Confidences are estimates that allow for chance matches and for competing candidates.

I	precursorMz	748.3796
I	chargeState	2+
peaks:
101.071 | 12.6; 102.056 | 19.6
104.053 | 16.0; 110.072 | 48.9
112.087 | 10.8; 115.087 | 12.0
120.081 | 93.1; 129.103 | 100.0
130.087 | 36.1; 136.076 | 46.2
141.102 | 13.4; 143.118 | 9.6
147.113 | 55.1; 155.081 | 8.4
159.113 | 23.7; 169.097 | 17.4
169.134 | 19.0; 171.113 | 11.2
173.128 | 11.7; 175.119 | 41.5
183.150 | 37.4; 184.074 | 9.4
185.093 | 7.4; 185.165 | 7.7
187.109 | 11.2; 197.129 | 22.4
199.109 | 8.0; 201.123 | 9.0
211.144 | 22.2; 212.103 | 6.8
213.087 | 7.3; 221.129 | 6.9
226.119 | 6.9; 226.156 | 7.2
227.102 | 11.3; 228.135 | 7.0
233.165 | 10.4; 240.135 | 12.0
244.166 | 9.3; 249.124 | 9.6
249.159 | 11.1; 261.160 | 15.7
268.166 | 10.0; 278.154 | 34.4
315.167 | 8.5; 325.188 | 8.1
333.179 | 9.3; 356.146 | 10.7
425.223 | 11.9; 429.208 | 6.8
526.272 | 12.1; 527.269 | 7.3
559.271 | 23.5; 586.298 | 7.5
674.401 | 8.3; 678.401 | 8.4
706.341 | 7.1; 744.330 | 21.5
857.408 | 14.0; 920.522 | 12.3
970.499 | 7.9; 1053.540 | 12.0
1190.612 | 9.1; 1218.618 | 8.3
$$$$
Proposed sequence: DKDRNDIITFMK
How sure: almost certain
Close rivals: none
Modifications: none; Formula: C64H106N18O21S; Theoretical neutral mass: 1494.7501 Da; Mass error: -3.6 ppm; Bonds covered: 6 of 11; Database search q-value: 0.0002; Taxon: Neurospora crassa; Order not fixed by the main ion series: D1-D6
Fragment annotation:
147.113  y1 +K
278.154  y2 +M
425.223  y3 +F
526.272  y4 +T
744.330  b6
857.408  b7 +I
429.208  b7++
970.499  b8 +I
1218.618  b10 +TF
129.103  y1-H2O
130.087  y1-NH3
226.119  b2-H2O
227.102  b2-NH3
1053.540  b9-H2O
527.269  b9-H2O++
1190.612  a10
104.053  imm(M)
112.087  imm(R-NH3)
120.081  imm(F)

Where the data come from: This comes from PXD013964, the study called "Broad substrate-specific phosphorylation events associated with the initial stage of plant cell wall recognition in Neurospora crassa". Organism of origin: Neurospora crassa. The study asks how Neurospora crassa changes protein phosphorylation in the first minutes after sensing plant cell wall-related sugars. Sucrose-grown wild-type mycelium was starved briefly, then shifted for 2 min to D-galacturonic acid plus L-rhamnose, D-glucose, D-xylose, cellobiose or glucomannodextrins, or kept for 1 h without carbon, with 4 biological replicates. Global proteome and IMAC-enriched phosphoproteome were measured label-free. Recorded for this sample: strain: FGSC 2489; genotype: wild type; medium: Vogel's salts, pre-grown on 2% sucrose; treatment: glucomannodextrins; dose: 2 mM; time: 2 minute; extract: IMAC phosphopeptide enrichment. The peptides come from proteins digested with trypsin. For these measurements the instrument was Q Exactive.